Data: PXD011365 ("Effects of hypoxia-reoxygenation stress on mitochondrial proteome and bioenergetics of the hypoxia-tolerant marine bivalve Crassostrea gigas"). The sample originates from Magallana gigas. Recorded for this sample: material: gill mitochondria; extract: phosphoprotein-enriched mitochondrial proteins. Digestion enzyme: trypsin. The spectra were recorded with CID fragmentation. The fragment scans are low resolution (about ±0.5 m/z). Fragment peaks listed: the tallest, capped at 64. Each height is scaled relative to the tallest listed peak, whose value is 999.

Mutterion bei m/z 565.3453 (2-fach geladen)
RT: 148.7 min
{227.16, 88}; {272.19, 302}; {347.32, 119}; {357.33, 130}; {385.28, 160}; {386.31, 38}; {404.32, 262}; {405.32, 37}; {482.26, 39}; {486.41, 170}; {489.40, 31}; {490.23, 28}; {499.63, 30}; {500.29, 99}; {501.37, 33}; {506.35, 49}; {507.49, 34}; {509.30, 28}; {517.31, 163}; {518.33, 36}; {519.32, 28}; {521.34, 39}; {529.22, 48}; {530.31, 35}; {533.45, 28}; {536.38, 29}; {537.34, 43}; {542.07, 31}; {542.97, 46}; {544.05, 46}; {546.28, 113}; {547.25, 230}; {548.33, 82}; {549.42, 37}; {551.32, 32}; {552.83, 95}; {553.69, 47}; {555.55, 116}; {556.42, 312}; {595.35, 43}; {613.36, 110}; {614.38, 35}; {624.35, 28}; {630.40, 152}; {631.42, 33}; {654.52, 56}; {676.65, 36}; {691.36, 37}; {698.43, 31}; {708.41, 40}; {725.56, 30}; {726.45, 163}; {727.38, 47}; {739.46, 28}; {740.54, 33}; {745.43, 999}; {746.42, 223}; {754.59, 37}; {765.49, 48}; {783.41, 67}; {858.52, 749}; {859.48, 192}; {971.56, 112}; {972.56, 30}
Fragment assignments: b3 272.19, y3 347.32, a4 357.33, b4 385.28, y4 404.32, y4 isotope 405.32, b5-H2O 482.26, y9++ 486.41, b5 500.29, b5 isotope 501.37, y5 517.31, y5 isotope 518.33, p-H2O++ 556.42, b6-H2O 595.35, b6 613.36, b6 isotope 614.38, y6 630.40, y6 isotope 631.42, a7 698.43, b7-H2O 708.41, b7 726.45, y7 745.43, y7 isotope 746.42, b8-H2O 765.49, b8 783.41, y8 858.52, y8 isotope 859.48, y9 971.56, y9 isotope 972.56
Best candidate: TGLIDLIGSLK (confidence 99%)
Mods: none; Formula: C51H92N12O16; Monoisotopic mass: 1128.6754 Da; Precursor error: +0.6 ppm; Intensity explained: 73%; Backbone bonds with an ion: 7 of 10; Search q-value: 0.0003; Stretches of unproven order: T1-G2, S9-K11